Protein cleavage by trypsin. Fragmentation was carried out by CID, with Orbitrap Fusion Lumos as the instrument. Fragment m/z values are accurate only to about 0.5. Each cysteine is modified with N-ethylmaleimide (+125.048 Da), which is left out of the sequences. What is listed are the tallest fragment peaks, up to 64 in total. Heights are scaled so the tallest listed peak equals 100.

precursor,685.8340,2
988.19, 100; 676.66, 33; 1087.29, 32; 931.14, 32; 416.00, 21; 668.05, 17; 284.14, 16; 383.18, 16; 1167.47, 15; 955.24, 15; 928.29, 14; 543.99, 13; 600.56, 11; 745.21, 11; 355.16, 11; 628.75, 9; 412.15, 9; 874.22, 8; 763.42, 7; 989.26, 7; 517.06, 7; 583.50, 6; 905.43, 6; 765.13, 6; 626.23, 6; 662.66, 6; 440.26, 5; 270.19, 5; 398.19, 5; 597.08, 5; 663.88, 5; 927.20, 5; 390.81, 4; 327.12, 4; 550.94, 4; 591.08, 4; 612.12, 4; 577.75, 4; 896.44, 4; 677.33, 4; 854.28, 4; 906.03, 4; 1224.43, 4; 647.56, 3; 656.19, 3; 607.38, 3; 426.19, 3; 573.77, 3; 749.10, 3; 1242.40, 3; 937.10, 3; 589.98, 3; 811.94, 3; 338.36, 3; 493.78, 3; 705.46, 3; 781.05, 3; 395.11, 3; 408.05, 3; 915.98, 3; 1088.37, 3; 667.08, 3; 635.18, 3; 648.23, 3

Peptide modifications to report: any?
None to report.

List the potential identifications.
LGIVGGECTPDGK
Estimated probability: 99%

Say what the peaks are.
284.14 is b3; 355.16 is a4; 383.18 is b4; 412.15 is a5; 416.00 is y4; 440.26 is b5; 517.06 is y5; 543.99 is y10++; 600.56 is y11++; 626.23 is b7; 676.66 is precursor-H2O++; 745.21 is y6; 854.28 is b8; 874.22 is y7; 931.14 is y8; 955.24 is b9; 988.19 is y9; 989.26 is y9 isotope; 1087.29 is y10; 1088.37 is y10 isotope; 1167.47 is b11; 1224.43 is b12

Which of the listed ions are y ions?
y4, y5, y6, y7, y8, y9, y10 and y11.

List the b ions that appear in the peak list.
b3, b4, b5, b7, b8, b9, b11 and b12.